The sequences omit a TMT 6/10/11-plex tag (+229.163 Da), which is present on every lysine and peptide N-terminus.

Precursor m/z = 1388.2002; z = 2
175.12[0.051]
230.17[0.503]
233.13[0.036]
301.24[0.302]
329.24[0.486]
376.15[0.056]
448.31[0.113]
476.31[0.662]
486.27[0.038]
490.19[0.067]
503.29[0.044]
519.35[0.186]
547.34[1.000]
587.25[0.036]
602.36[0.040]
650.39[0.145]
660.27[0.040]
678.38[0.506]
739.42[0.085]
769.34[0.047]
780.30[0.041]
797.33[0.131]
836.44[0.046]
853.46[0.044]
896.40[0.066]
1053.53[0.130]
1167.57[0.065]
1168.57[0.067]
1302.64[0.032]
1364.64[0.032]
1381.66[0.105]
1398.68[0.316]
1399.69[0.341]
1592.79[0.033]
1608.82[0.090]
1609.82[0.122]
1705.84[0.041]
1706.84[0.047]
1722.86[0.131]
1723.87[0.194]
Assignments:
  547.34 b3
  476.31 b2
  678.38 b4
  230.17 intact tag
  329.24 b1
  1399.69 y12 13C
  1398.68 y12
  301.24 a1
  1723.87 y15 13C
  519.35 a3
  650.39 a4
  1722.86 y15
  1053.53 b7
  1609.82 y14 13C
  448.31 a2
  1381.66 y12-NH3
  1608.82 y14
  739.42 y6
  1168.57 b8 13C
  490.19 internal-PYDN
  1167.57 b8
  376.15 internal-PYD
  175.12 y1
  1706.84 y15-NH3 13C
  836.44 y7-NH3
  853.46 y7
  503.29 y4
  1705.84 y15-NH3
  602.36 y5
  660.27 internal-PGYNNN
  486.27 y4-NH3
  587.25 internal-PYDNP
Candidates, best first:
* VFAMPYDNPIPGYNNNHVNTLR (confidence 99%)
Chemical formula: C122[13C]4H188N33[15N]O35S
Explained intensity: 94%
Protein match: Glycogen phosphorylase (Glyp, Q9XTL9)
Measured neutral mass: 2774.386 Da

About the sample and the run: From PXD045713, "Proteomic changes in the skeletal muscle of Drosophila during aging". Sample: Drosophila melanogaster. enzyme=trypsin. Instrument: Orbitrap Fusion (fragmentation by HCD).